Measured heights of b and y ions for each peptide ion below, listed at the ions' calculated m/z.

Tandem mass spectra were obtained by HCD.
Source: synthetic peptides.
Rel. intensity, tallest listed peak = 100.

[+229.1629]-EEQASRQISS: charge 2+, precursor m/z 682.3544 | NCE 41
193.082 → 19 [y2]
359.213 → 34 [b1]
465.746 → 59 [b6(2+)]
488.255 → 52 [b2]
529.775 → 16 [b7(2+)]
586.317 → 9 [b8(2+)]
590.326 → 8 [y5]
616.314 → 100 [b3]
629.833 → 14 [b9(2+)]
677.358 → 17 [y6]
687.351 → 76 [b4]
748.395 → 16 [y7]
774.383 → 45 [b5]
876.453 → 31 [y8]
930.484 → 13 [b6]
1005.496 → 46 [y9]

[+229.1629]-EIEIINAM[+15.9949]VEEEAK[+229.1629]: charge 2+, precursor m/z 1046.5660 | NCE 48
359.213 → 100 [b1]
376.276 → 19 [y1]
447.313 → 16 [y2]
472.297 → 39 [b2]
576.355 → 6 [y3]
601.339 → 97 [b3]
705.398 → 4 [y4]
714.424 → 22 [b4]
827.508 → 7 [b5]
834.441 → 2 [y5]
933.509 → 1 [y6]
941.551 → 4 [b6]
1012.588 → 2 [b7]

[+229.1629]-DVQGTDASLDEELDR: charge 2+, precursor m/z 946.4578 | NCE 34
175.119 → 100 [y1]
290.146 → 8 [y2]
345.197 → 86 [b1]
403.230 → 29 [y3]
444.266 → 50 [b2]
532.273 → 26 [y4]
572.324 → 54 [b3]
629.346 → 14 [b4]
661.315 → 98 [y5]
730.393 → 15 [b5]
776.342 → 9 [y6]
845.420 → 86 [b6]
916.457 → 25 [b7]
976.458 → 12 [y8]
1003.489 → 18 [b8]
1047.495 → 80 [y9]
1116.573 → 11 [b9]
1162.522 → 12 [y10]
1231.600 → 46 [b10]
1263.570 → 9 [y11]
1320.591 → 29 [y12]
1360.643 → 5 [b11]
1448.650 → 15 [y13]
1489.686 → 9 [b12]
1547.718 → 19 [y14]
1717.797 → 16 [b14]

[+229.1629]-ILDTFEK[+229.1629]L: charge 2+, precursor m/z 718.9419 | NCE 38
343.254 → 85 [b1]
456.338 → 31 [b2]
489.360 → 44 [y2]
571.365 → 100 [b3]
618.402 → 22 [y3]
653.395 → 30 [b7(2+)]
672.413 → 24 [b4]
765.471 → 20 [y4]
819.481 → 17 [b5]
866.518 → 57 [y5]
948.524 → 30 [b6]
981.545 → 38 [y6]
1094.630 → 50 [y7]

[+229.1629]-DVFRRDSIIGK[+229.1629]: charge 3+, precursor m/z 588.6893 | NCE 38
273.694 → 5 [y3(2+)]
345.197 → 69 [b1]
374.221 → 9 [b4(2+)]
376.276 → 58 [y1]
431.266 → 61 [y6(2+)]
433.297 → 100 [y2]
444.266 → 40 [b2]
452.272 → 73 [b5(2+)]
509.316 → 36 [y7(2+)]
509.785 → 59 [b6(2+)]
546.381 → 72 [y3]
553.301 → 19 [b7(2+)]
591.334 → 14 [b3]
609.843 → 8 [b8(2+)]
659.465 → 20 [y4]
660.901 → 10 [y9(2+)]
666.385 → 6 [b9(2+)]
694.896 → 17 [b10(2+)]
710.435 → 55 [y10(2+)]
746.497 → 91 [y5]
861.524 → 39 [y6]
1018.563 → 5 [b6]